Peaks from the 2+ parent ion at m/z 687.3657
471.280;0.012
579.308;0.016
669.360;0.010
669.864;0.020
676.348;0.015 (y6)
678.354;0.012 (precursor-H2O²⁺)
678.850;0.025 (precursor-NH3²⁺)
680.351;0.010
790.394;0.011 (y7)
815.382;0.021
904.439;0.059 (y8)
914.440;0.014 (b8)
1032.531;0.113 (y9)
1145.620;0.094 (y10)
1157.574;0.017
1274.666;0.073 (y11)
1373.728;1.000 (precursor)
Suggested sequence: VEIKNNSELEAK (secure, 99%)
Calculated mass: 1372.7198 Da
Explained intensity: 93%
Backbone bonds with an ion: 7 of 11
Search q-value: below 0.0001
Neutral mass: 1372.717 Da

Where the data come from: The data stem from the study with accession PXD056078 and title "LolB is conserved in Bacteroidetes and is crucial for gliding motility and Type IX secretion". Organism: Flavobacterium johnsoniae. Peptides were generated by digestion with trypsin. For these measurements the instrument was timsTOF Pro.